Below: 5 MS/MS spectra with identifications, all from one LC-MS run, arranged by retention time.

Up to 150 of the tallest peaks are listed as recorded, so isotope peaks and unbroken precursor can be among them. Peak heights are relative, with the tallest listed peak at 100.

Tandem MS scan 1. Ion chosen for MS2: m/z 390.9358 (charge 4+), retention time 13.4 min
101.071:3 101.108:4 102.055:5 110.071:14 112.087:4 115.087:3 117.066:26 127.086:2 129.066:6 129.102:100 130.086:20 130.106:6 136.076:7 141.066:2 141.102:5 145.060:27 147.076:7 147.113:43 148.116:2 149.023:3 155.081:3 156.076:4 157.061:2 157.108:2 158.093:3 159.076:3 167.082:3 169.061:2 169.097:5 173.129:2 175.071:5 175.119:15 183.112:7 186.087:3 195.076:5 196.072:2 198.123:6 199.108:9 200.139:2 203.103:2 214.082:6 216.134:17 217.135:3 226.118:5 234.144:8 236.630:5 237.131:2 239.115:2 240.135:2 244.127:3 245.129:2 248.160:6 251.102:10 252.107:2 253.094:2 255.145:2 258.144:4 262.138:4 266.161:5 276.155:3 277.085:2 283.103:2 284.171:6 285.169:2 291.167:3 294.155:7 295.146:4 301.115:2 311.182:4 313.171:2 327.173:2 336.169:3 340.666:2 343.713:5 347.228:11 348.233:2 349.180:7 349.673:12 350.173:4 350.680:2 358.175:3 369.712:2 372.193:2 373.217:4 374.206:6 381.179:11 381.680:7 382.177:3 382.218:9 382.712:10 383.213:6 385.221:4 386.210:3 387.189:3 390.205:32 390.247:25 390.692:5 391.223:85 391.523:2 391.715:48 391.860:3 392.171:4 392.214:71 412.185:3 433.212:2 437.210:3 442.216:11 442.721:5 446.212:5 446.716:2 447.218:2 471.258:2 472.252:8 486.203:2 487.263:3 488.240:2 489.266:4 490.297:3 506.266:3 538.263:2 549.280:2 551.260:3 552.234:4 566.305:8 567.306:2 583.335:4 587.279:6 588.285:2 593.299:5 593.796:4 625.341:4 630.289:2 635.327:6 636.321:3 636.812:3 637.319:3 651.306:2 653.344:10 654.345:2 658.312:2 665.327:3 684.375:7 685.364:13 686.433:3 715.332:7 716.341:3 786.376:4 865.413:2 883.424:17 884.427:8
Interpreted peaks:
129.102: y1-H2O
147.113: y1
145.060: b2
117.066: a2
130.086: y1-NH3
883.424: y9
110.071: Imm-H
442.216: y9(2+)
884.427: y9 13C
472.252: y4
715.332: y7
284.171: y2
130.106: y1-H2O 13C
587.279: y5
214.082: b3-H2O
226.118: int. PAG
266.161: y2-H2O
593.299: y12(2+)
236.630: y4(2+)
442.721: y9(2+) 13C
295.146: y9(3+)
385.221: y3
786.376: y8
101.108: Imm-K
593.796: y12(2+) 13C
636.812: y13(2+)
716.341: y7 13C
506.266: y10(2+)
412.185: int. PAGAD
358.175: y7(2+)
637.319: y13(2+) 13C
665.327: y14(2+)
433.212: y9-H2O(2+)
865.413: y9-H2O
630.289: b15-H2O(2+)
239.115: y7(3+)
658.312: y6
588.285: y5 13C
148.116: y1 13C
237.131: y4(2+) 13C
Top hit: GSSGSSSKPAGADSTHK, almost certain, 99%
Error: -2.2 ppm
Intensity explained: 35%

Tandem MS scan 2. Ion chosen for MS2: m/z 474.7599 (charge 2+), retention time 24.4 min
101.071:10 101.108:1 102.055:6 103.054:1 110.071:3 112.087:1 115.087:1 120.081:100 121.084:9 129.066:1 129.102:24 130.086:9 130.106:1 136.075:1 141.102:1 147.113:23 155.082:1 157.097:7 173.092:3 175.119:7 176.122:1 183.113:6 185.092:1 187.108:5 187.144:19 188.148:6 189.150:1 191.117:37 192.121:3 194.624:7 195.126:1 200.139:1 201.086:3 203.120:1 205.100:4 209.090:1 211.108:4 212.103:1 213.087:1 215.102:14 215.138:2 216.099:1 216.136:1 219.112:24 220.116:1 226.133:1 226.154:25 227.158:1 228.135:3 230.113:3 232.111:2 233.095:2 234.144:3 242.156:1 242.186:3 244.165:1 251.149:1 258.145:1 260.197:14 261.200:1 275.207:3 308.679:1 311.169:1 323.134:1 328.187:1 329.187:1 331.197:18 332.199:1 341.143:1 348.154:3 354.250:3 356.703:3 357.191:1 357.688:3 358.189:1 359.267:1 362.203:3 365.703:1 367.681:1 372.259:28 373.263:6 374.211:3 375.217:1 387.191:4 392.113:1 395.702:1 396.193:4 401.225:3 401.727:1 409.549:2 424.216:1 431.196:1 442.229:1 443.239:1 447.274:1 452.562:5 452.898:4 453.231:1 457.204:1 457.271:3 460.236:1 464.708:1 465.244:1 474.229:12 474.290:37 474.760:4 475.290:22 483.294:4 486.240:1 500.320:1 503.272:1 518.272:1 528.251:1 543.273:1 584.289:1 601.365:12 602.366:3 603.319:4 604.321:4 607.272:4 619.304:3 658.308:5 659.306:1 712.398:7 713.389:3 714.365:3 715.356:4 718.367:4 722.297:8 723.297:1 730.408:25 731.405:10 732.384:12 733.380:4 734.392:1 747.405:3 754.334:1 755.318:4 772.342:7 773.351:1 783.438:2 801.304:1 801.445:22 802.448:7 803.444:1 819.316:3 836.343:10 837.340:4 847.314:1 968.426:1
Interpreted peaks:
120.081: Imm-F
191.117: a2
372.259: y3
226.154: int. PK
730.408: y6
219.112: b2
129.102: y1-H2O
147.113: y1
801.445: y7
601.365: y5
731.405: y6 13C
101.071: Imm-Q
121.084: Imm-F 13C
130.086: y1-NH3
802.448: y7 13C
712.398: y6-H2O
373.263: y3 13C
102.055: Imm-E
474.760: precursor(2+)
483.294: y4-NH3
192.121: a2 13C
275.207: y2
201.086: int. AE
602.366: y5 13C
173.092: int. AE-CO
354.250: y3-H2O
348.154: b3
230.113: int. TQ
356.703: y6-H2O(2+)
401.225: y7(2+)
783.438: y7-H2O
220.116: b2 13C
227.158: int. PK 13C
401.727: y7(2+) 13C
212.103: int. TQ-H2O
130.106: y1-H2O 13C
431.196: b4-H2O
357.191: y6-NH3(2+)
365.703: y6(2+)
500.320: y4
101.108: Imm-K
Top hit: FAETQPKK, almost certain, 99%
Error: -2.5 ppm
Intensity explained: 54%

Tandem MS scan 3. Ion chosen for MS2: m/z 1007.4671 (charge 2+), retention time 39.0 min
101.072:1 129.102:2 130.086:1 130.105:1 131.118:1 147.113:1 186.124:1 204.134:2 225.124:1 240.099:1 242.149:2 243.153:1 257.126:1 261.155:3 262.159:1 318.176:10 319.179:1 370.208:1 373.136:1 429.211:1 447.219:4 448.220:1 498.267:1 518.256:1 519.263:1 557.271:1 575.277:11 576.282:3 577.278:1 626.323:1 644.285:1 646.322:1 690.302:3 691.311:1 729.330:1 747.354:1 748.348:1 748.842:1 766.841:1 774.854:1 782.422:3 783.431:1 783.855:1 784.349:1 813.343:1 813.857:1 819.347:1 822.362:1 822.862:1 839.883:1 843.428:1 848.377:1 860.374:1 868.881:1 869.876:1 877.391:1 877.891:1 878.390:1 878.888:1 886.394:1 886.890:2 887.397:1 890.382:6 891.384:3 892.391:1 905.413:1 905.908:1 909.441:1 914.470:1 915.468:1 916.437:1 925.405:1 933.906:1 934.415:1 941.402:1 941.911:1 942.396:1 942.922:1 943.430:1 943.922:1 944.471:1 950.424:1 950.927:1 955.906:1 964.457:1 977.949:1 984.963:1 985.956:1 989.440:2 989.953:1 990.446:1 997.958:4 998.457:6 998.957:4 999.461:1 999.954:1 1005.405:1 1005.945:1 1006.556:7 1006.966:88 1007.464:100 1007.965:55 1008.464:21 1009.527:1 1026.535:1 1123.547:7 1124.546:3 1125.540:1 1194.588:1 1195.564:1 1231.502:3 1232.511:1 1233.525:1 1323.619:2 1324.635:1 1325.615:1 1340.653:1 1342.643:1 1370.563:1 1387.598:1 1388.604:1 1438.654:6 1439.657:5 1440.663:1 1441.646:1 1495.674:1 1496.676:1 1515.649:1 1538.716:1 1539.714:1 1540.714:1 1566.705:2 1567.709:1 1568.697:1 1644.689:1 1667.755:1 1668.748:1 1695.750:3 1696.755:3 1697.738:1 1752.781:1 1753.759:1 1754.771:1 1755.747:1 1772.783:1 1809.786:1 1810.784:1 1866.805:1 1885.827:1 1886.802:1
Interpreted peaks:
1007.464: precursor(2+) 13C
1006.966: precursor(2+)
1007.965: precursor(2+) 13C2
1008.464: precursor(2+) 13C3
575.277: y7
318.176: y4
1123.547: b9
890.382: y10
1438.654: b12
998.457: precursor-NH3(2+)
1439.657: b12 13C
997.958: precursor-H2O(2+)
998.957: precursor-NH3(2+) 13C
447.219: y5
782.422: b6
1124.546: b9 13C
261.155: y3
576.282: y7 13C
690.302: y8
1695.750: b15
1231.502: y13
891.384: y10 13C
1696.755: b15 13C
204.134: y2
242.149: b2
129.102: y1-H2O
1566.705: b14
886.890: y17(2+) 13C
1323.619: b11
999.461: precursor-NH3(2+) 13C2
886.394: y17(2+)
1440.663: b12 13C2
319.179: y4 13C
1232.511: y13 13C
878.390: y17-NH3(2+) 13C
783.431: b6 13C
1567.709: b14 13C
877.891: y17-NH3(2+)
147.113: y1
448.220: y5 13C
1125.540: b9 13C2
887.397: y17(2+) 13C2
1005.405: y11
1752.781: b16
429.211: y5-H2O
1753.759: y17-H2O
877.391: y17-H2O(2+)
950.424: y18(2+)
1387.598: y14
518.256: y6
257.126: int. QQ
819.347: y9
1194.588: b10
691.311: y8 13C
1538.716: a14
1809.786: b17
892.391: y10 13C2
370.208: b3
130.086: y1-NH3
557.271: y7-H2O
905.413: b17(2+)
933.906: b18(2+)
225.124: b2-NH3
950.927: y18(2+) 13C
934.415: b18(2+) 13C
999.954: precursor-NH3(2+) 13C3
186.124: y2-H2O
1495.674: b13
498.267: b4
1754.771: y17-H2O 13C
1667.755: a15
1388.604: y14 13C
783.855: b14(2+)
822.862: y16(2+) 13C
101.072: Imm-Q
822.362: y16(2+)
941.911: y18-NH3(2+)
1668.748: a15 13C
519.263: y6 13C
1515.649: y15
784.349: b14(2+) 13C
905.908: b17(2+) 13C
1810.784: b17 13C
925.405: b18-NH3(2+)
1370.563: y14-NH3
1539.714: a14 13C
262.159: y3 13C
1866.805: b18
878.888: y17-NH3(2+) 13C2
626.323: b5
1496.676: b13 13C
748.348: b13(2+)
813.857: y16-NH3(2+)
1233.525: y13 13C2
243.153: b2 13C
373.136: int. AEDG
848.377: b15(2+)
130.105: y1-H2O 13C
774.854: b14-H2O(2+)
1540.714: a14 13C2
Top hit: LQQQQRPEDAEDGAEGGGK via the M+1 peak, highly likely, 90%
Intensity explained: 93%

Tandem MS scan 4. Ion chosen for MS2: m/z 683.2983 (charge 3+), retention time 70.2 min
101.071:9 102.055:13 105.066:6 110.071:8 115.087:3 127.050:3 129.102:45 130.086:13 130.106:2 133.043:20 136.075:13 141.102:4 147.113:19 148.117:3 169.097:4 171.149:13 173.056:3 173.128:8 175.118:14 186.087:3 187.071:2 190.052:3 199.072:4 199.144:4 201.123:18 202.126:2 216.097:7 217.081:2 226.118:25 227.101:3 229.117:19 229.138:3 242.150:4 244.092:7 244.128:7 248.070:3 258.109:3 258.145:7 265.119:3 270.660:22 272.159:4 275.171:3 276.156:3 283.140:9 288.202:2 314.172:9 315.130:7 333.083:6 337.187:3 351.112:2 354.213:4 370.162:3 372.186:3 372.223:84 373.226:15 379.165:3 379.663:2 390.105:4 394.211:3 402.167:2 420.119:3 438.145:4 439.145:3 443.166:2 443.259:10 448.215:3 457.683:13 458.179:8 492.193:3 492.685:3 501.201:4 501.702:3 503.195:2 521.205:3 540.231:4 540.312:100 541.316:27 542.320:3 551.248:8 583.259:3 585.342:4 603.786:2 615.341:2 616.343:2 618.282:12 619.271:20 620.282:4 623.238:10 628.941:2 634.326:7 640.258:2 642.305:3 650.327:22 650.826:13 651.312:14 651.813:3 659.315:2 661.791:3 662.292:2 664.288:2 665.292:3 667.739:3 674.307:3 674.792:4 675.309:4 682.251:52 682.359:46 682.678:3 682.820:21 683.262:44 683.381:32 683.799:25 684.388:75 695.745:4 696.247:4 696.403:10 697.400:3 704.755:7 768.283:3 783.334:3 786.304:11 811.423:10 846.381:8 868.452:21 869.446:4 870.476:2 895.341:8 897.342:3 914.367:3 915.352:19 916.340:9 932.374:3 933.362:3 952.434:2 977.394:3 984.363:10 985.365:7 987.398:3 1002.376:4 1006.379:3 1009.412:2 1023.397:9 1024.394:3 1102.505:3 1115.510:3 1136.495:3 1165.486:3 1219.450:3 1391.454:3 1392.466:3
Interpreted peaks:
540.312: y5
372.223: y3
129.102: y1-H2O
541.316: y5 13C
226.118: int. PQ
270.660: y5(2+)
868.452: y9
133.043: Imm-C(cam)
147.113: y1
915.352: b8-NH3
373.226: y3 13C
102.055: Imm-E
136.075: Imm-Y
457.683: b8-H2O(2+)
130.086: y1-NH3
786.304: b7-NH3
623.238: b6-NH3
696.403: y7
443.259: y4
811.423: y8
101.071: a1
110.071: Imm-H
258.145: y2-NH3
704.755: b13(2+)
333.083: int. C(+57.02)GD
390.105: int. C(+57.02)GDG
141.102: int. PA-CO
1002.376: b9-NH3
695.745: b13-H2O(2+)
696.247: b13-H2O(2+) 13C
169.097: int. PA
199.072: int. SE-H2O
354.213: y3-H2O
501.201: b9-H2O(2+)
932.374: b8
501.702: b9-H2O(2+) 13C
173.056: int. GD
1115.510: y11
697.400: y7 13C
521.205: b5-H2O
420.119: int. SC(+57.02)GD
542.320: y5 13C2
186.087: b2
275.171: y2
265.119: int. TY
914.367: b8-H2O
148.117: y1 13C
248.070: int. SC(+57.02)
217.081: int. SE
130.106: y1-H2O 13C
Top hit: QGSEHTYESC(+57.02)GDGVPAPQK via the M+1 peak, highly likely, 90%
Intensity explained: 45%

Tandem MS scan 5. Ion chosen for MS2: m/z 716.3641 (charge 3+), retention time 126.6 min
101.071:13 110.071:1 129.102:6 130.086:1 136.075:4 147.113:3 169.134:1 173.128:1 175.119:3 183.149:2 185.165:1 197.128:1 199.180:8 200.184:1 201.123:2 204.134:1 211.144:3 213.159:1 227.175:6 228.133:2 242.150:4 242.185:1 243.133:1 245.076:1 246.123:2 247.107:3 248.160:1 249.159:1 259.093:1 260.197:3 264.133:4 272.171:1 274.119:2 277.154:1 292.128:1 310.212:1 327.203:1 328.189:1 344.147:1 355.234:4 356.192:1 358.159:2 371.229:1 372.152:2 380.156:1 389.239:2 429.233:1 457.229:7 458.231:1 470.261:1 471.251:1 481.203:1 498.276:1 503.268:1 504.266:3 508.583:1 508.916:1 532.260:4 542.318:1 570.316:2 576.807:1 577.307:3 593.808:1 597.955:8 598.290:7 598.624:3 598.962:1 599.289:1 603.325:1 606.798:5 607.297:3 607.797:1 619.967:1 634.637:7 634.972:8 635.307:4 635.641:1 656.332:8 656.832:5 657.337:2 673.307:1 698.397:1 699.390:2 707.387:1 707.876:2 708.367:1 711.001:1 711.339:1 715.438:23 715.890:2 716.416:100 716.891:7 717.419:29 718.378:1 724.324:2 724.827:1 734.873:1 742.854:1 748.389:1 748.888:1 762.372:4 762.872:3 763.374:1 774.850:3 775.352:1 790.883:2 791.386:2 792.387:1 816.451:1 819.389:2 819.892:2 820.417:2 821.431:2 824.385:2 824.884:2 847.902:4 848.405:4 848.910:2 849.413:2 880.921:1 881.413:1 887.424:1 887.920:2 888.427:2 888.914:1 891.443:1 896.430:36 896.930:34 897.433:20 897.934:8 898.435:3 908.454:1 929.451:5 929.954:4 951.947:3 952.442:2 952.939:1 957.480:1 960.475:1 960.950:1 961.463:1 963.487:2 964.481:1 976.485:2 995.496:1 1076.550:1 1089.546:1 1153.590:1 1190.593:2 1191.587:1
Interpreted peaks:
896.430: y19(2+)
896.930: y19(2+) 13C
897.433: y19(2+) 13C2
101.071: Imm-Q
656.332: y13(2+)
897.934: y19(2+) 13C3
199.180: a2
597.955: y19(3+)
598.290: y19(3+) 13C
227.175: b2
656.832: y13(2+) 13C
929.451: b20-NH3(2+)
606.798: y12(2+)
847.902: y18(2+)
848.405: y18(2+) 13C
762.372: y15(2+)
355.234: b3
929.954: b20-NH3(2+) 13C
598.624: y19(3+) 13C2
175.119: y1
607.297: y12(2+) 13C
762.872: y15(2+) 13C
951.947: y20-NH3(2+)
819.389: y17(2+)
657.337: y13(2+) 13C2
887.920: y19-NH3(2+)
848.910: y18(2+) 13C2
790.883: y16(2+)
952.442: y20-NH3(2+) 13C
819.892: y17(2+) 13C
888.427: y19-NH3(2+) 13C
849.413: y18(2+) 13C3
791.386: y16(2+) 13C
598.962: y19(3+) 13C3
763.374: y15(2+) 13C2
887.424: y19-H2O(2+)
607.797: y12(2+) 13C2
200.184: a2 13C
481.203: int. PGGGPD
272.171: y2
952.939: y20-NH3(2+) 13C2
673.307: y6
908.454: y8-H2O
Top hit: LLQPGGGPDVGTGAPRPGC(+57.02)SPR via the M+1 peak, highly likely, 90%
Intensity explained: 40%

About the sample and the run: The sample originates from Homo sapiens. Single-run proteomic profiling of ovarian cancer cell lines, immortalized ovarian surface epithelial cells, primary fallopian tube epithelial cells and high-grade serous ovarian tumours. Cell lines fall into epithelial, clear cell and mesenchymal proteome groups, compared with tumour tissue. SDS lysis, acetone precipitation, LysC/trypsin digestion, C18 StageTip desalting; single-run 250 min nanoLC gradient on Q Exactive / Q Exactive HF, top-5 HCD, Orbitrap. Recorded for this sample: material: cell line; strain: TYKNUCP. The peptides come from proteins digested with trypsin. Peptides were fragmented with HCD.